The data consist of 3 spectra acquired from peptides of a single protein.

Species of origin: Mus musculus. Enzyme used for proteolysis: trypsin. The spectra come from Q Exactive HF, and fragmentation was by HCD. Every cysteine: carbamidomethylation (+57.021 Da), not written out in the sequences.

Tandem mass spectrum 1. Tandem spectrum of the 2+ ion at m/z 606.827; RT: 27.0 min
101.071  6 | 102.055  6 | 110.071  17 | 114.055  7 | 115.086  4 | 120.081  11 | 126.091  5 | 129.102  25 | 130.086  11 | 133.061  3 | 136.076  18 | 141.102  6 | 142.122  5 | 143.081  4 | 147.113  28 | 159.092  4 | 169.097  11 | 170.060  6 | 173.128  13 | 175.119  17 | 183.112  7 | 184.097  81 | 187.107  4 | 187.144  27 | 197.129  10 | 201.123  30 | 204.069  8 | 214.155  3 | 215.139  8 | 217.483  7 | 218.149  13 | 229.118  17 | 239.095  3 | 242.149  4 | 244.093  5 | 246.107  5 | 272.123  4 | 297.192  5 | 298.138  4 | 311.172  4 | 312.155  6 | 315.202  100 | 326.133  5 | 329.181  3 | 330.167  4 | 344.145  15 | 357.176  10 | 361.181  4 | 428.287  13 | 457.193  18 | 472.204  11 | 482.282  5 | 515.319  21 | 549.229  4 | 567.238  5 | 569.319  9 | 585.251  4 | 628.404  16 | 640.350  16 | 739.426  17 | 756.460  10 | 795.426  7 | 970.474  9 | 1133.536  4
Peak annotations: [(315.20, "y3"), (201.12, "y2-NH3"), (147.11, "y1"), (129.10, "y1-H2O"), (515.32, "y5"), (457.19, "b3"), (628.40, "y6"), (428.29, "y4"), (218.15, "y2"), (130.09, "y1-NH3"), (472.20, "internal DK(succ)Q"), (756.46, "y7"), (114.06, "b1"), (101.07, "imm(Q)"), (567.24, "b4-H2O"), (297.19, "y3-H2O"), (585.25, "b4"), (311.17, "internal QIS-H2O"), (329.18, "internal QIS")]
ID: (ac)-ADK(succ)QISLPAK
Reliability: 99%

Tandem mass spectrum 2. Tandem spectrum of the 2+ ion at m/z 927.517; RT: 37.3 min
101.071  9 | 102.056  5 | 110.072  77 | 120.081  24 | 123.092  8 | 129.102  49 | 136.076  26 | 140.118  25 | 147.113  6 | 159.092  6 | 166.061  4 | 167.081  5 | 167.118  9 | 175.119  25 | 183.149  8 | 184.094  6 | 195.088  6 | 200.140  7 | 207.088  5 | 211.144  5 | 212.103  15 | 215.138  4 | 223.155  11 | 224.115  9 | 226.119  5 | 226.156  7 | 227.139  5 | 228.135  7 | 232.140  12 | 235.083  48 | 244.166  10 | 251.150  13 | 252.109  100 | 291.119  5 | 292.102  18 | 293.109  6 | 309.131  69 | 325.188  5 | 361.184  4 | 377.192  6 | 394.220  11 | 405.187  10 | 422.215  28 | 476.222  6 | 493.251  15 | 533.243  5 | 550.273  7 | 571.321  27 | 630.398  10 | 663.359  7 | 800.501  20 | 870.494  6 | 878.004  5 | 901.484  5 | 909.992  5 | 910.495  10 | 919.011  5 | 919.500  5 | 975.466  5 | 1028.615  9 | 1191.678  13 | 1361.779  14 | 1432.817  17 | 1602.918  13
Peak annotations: [(252.11, "b2"), (110.07, "imm(H)"), (309.13, "b3"), (235.08, "b2-NH3"), (422.22, "b4"), (136.08, "imm(Y)"), (175.12, "y1"), (800.50, "y8"), (292.10, "b3-NH3"), (1432.82, "y13"), (493.25, "b5"), (1361.78, "y12"), (1602.92, "y15"), (1191.68, "y10"), (394.22, "a4"), (405.19, "b4-NH3"), (630.40, "y6"), (224.12, "a2"), (1028.62, "y9"), (228.14, "internal GLG"), (663.36, "b7"), (550.27, "b6"), (195.09, "internal HG"), (476.22, "b5-NH3"), (870.49, "y16++"), (291.12, "b3-H2O"), (533.24, "b6-NH3"), (919.01, "p-NH3++"), (215.14, "internal TL")]
ID: NHGIAGLYK(succ)GLGATLLR
Reliability: 99%

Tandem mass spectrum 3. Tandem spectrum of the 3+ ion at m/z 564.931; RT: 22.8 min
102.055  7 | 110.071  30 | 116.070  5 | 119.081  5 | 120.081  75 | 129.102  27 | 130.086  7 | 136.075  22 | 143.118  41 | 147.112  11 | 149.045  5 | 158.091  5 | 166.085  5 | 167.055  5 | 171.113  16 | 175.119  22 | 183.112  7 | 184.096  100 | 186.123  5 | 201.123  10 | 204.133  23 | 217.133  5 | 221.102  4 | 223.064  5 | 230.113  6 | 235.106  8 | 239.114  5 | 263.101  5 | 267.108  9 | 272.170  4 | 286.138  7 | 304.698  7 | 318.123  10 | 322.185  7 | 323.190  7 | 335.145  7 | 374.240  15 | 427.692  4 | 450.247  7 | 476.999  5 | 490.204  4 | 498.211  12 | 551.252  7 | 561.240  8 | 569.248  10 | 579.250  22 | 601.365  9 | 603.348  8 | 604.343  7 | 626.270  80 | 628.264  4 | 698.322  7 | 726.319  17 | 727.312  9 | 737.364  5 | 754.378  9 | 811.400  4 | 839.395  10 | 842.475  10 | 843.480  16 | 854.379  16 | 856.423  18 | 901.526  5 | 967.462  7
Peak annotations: [(626.27, "y5"), (120.08, "imm(F)"), (110.07, "imm(H)"), (579.25, "b6"), (175.12, "y1"), (136.08, "imm(Y)"), (726.32, "b7"), (854.38, "y6"), (498.21, "y3"), (569.25, "y4"), (839.40, "b8"), (318.12, "y2-NH3"), (267.11, "b2"), (235.11, "internal AY"), (561.24, "b6-H2O"), (551.25, "a6"), (698.32, "a7"), (102.06, "imm(E)"), (967.46, "y7"), (335.15, "y2"), (286.14, "internal K(succ)G"), (239.11, "a2"), (158.09, "y1-NH3"), (490.20, "b5-H2O"), (427.69, "y6++")]
ID: HEGPSAFLK(succ)GAYCR
Reliability: 99%

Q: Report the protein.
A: Mitochondrial glutamate carrier 1 (Slc25a22, Q9D6M3).

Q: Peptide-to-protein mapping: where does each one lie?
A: ADKQISLPAK (2-11), NHGIAGLYKGLGATLLR (180-196), HEGPSAFLKGAYCR (278-291).

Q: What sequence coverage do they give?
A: 41 out of 323 residues (13%).